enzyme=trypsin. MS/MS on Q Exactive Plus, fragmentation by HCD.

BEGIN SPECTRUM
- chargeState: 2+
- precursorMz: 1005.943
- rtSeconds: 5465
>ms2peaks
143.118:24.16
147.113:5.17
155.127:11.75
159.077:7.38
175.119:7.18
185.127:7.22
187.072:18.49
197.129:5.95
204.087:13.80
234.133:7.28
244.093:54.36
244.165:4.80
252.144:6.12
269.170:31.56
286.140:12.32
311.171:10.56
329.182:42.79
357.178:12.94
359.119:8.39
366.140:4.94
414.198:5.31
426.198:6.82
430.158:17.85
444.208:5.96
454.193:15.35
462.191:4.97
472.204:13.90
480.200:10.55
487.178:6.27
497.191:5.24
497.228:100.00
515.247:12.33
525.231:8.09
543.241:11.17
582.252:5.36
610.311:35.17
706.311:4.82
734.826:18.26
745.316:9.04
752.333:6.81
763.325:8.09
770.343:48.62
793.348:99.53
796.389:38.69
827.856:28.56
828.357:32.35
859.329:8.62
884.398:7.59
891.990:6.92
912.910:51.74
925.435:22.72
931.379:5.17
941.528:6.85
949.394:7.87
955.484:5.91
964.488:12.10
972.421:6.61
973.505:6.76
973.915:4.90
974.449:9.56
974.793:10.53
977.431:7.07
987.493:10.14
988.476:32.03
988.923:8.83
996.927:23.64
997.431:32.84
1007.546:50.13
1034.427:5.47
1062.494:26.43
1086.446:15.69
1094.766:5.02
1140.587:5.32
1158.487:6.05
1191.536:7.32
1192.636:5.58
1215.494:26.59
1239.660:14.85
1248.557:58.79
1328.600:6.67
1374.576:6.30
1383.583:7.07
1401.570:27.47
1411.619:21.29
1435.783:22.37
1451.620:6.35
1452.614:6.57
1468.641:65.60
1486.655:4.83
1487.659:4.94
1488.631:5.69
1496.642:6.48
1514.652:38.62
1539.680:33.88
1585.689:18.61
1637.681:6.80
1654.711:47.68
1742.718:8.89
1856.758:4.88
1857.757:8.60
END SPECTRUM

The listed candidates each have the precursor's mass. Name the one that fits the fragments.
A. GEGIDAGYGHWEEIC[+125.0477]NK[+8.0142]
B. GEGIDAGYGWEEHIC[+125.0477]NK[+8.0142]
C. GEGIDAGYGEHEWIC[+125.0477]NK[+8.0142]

C fits best. b and y ions matched to peaks: 27 for A, 27 for B and 33 for C.

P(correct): 99%
Fragment matches:
mz,ion
155.127,y1
159.077,a2
187.072,b2
244.093,b3
252.144,y2-NH3
269.170,y2
286.140,int. GID
329.182,a4
357.178,b4
444.208,a5
454.193,b5-H2O
472.204,b5
480.200,y3-NH3
497.228,y3
515.247,a6
525.231,b6-H2O
543.241,b6
582.252,b7-H2O
610.311,y4
706.311,y10^2+
734.826,y11^2+
745.316,b8-H2O
763.325,b8
770.343,y12^2+
796.389,y5
827.856,y13^2+
828.357,y13^2+ M+1
884.398,y14^2+
912.910,y15^2+
925.435,y6
931.379,b10-H2O
949.394,b10
977.431,y16^2+
997.431,prec-NH3^2+
1062.494,y7
1086.446,b11
1191.536,y8
1215.494,b12
1248.557,y9
1401.570,b13
1411.619,y10
1451.620,y11-NH3
1452.614,y11-NH3 M+1
1468.641,y11
1486.655,a14
1487.659,a14 M+1
1496.642,b14-H2O
1514.652,b14
1539.680,y12
1637.681,y13-NH3
1654.711,y13
1742.718,b15
1856.758,b16
1857.757,b16 M+1